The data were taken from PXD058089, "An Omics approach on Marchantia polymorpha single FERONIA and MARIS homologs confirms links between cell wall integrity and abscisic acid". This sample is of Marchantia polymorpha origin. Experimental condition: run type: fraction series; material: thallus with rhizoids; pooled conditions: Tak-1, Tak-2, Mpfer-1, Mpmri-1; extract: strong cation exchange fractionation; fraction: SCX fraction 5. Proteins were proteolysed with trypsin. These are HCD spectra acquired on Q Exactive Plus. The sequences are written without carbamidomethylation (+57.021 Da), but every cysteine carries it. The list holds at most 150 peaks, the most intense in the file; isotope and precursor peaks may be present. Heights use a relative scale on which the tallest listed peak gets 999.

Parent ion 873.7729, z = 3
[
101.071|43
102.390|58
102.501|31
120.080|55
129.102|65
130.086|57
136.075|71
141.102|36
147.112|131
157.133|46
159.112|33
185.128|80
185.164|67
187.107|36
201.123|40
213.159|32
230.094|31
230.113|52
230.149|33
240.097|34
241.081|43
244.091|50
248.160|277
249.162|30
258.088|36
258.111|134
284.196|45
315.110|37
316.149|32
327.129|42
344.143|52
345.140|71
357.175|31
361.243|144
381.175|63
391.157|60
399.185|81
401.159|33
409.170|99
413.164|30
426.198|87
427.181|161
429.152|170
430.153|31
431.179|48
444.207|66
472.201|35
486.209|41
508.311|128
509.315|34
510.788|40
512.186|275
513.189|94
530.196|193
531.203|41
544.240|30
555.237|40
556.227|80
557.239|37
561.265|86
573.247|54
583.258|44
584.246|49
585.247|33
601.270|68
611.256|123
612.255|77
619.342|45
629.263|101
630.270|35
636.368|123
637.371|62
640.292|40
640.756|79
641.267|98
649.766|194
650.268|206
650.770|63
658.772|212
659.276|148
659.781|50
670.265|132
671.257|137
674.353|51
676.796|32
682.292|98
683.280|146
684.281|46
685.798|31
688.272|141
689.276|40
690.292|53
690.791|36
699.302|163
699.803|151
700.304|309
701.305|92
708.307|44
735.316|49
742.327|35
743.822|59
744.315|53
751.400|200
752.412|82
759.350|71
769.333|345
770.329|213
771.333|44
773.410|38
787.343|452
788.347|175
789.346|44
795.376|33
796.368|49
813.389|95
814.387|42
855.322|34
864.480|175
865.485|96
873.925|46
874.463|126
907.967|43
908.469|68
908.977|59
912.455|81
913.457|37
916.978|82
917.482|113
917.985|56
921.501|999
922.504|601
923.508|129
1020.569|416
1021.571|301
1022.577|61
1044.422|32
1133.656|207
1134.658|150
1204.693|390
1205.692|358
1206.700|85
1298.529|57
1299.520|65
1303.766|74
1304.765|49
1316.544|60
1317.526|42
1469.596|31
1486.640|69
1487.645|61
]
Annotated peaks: 147.112 is y1 +K; 248.160 is y2 +T; 361.243 is y3 +I; 508.311 is y4 +F; 636.368 is y5 +Q; 751.400 is y6 +D; 864.480 is y7 +L; 921.501 is y8 +G; 1020.569 is y9 +V; 510.788 is y9²⁺; 1133.656 is y10 +L; 1204.693 is y11 +A; 1303.766 is y12 +V; 916.978 is y17²⁺; 258.111 is b2 +QE; 345.140 is b3 +S; 444.207 is b4 +V; 573.247 is b5 +E; 688.272 is b6 +D; 787.343 is b7 +V; 1044.422 is b9 +PC; 1316.544 is b12 +GNT; 1486.640 is b14 +VA; 129.102 is y1-H2O; 130.086 is y1-NH3; 230.149 is y2-H2O; 619.342 is y5-NH3; 907.967 is y17-H2O²⁺; 908.469 is y17-NH3²⁺; 240.097 is b2-H2O; 241.081 is b2-NH3; 327.129 is b3-H2O; 426.198 is b4-H2O; 427.181 is b4-NH3; 555.237 is b5-H2O; 556.227 is b5-NH3; 670.265 is b6-H2O; 671.257 is b6-NH3; 769.333 is b7-H2O; 1298.529 is b12-H2O; 1299.520 is b12-NH3; 101.071 is a1; 230.113 is a2; 759.350 is a7; 157.133 is int. AL-CO; 159.112 is int. SV-CO; 185.128 is int. AL; 185.164 is int. LV-CO; 187.107 is int. SV; 201.123 is int. TV; 213.159 is int. LV; 230.094 is int. PC-CO; 244.091 is int. DQ; 258.088 is int. PC; 284.196 is int. VAL; 315.110 is int. PCG; 316.149 is int. ESV; 344.143 is int. VED; 357.175 is int. LDQ; 391.157 is int. DQF; 429.152 is int. PCGN; 431.179 is int. SVED; 120.080 is imm(F); 249.162 is y2 isotope; 430.153 is int. PCGN isotope; 509.315 is y4 isotope; 637.371 is y5 isotope; 689.276 is b6 isotope; 770.329 is b7-H2O isotope; 771.333 is b7-H2O 2nd isotope; 788.347 is b7 isotope; 789.346 is b7 2nd isotope; 865.485 is y7 isotope; 908.977 is y17-NH3²⁺ isotope; 917.482 is y17²⁺ isotope; 917.985 is y17²⁺ 2nd isotope; 922.504 is y8 isotope; 923.508 is y8 2nd isotope; 1021.571 is y9 isotope; 1022.577 is y9 2nd isotope; 1134.658 is y10 isotope; 1205.692 is y11 isotope; 1206.700 is y11 2nd isotope; 1304.765 is y12 isotope; 1487.645 is b14 isotope
Sequences that fit:
* QESVEDVPCGNTVALVGLDQFITK (near certain)
Chemical formula: C113H183N29O40S | Calculated monoisotopic mass: 2618.2898 Da | Error: +2.7 ppm | Explained intensity: 66% | Backbone bonds with an ion: 19 of 23 | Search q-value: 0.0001 | Taxon: Marchantia polymorpha | Precursor neutral mass: 2618.297 Da